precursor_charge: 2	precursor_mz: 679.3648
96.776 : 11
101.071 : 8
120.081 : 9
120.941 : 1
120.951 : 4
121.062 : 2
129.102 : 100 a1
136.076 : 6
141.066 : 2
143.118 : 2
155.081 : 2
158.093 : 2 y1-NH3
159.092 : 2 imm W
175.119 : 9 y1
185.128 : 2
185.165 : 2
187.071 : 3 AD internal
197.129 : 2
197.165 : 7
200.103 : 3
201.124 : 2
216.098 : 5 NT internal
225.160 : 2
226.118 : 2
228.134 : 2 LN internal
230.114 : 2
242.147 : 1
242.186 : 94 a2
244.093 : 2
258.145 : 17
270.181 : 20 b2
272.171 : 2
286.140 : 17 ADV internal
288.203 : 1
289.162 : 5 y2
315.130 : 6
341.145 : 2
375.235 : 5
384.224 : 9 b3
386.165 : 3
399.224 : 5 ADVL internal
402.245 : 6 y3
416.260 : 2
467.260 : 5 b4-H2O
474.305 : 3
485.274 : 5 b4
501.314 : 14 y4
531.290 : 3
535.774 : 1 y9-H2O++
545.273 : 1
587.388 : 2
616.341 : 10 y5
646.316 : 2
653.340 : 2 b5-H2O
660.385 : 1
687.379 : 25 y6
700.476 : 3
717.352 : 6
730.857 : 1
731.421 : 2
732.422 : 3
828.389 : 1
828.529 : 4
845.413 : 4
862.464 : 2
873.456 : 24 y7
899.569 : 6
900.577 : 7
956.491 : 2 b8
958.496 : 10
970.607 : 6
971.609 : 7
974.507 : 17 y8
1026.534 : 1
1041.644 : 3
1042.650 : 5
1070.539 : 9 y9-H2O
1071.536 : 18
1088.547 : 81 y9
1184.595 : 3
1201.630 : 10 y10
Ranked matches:
1. [+57.0215]-VLNTWADVLNR (prob. 40%)
2. [+57.0215]-VINTWADVLNR (prob. 40%)
Observed mass: 1356.715 Da

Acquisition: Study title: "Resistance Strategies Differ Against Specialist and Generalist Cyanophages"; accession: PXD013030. Sample conditions: organism: Synechococcus; treatment: cyanophage infection. Enzymatic digestion was performed using trypsin. Fragment spectra were generated by HCD and measured on Q Exactive.